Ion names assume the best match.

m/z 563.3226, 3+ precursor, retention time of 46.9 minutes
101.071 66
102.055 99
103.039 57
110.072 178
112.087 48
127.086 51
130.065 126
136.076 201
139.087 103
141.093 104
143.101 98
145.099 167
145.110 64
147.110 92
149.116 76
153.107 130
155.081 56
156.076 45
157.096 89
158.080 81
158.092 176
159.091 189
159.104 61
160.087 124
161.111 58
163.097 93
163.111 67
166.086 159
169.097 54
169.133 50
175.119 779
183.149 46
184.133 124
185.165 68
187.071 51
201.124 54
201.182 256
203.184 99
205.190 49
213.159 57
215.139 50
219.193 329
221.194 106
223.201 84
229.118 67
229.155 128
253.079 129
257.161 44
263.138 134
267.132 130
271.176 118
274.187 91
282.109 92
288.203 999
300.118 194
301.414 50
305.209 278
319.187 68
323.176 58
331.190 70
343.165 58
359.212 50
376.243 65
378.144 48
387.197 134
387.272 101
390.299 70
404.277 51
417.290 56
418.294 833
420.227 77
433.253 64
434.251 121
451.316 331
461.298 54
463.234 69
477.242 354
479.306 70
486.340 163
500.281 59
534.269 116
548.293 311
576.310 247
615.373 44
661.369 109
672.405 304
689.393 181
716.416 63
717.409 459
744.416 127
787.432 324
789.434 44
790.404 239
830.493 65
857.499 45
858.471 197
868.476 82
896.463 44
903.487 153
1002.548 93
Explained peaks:
175.119,y1 +R
274.187,y2 +V
387.272,y3 +L
486.340,y4 +V
672.405,y6 +GE
787.432,y7 +D
858.471,y8 +A
418.294,b1 +(itraq8)-L
717.409,b4 +PSD
830.493,b5 +L
158.092,y1-NH3
257.161,y2-NH3
390.299,a1
282.109,int PSD-H2O
300.118,int PSD
102.055,imm. E
112.087,imm. R-NH3
Top candidate: (itraq8)-LPSDLADGEVLVR [firm]
Mods: an iTRAQ 8-plex tag on the N-terminus
Elemental formula: C67[13C]7H126N19[15N]O24
Explained intensity: 29%
Backbone bonds with an ion: 9 of 12
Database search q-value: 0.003
Protein's organism: Penaeus vannamei
Precursor neutral mass: 1686.946 Da

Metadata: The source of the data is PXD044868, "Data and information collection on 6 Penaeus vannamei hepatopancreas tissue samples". Sample: Penaeus vannamei. Recorded for this sample: material: hepatopancreas; treatment: white spot syndrome virus infection; time: 12 h post infection. For digestion, trypsin was used. Spectra from Q Exactive HF.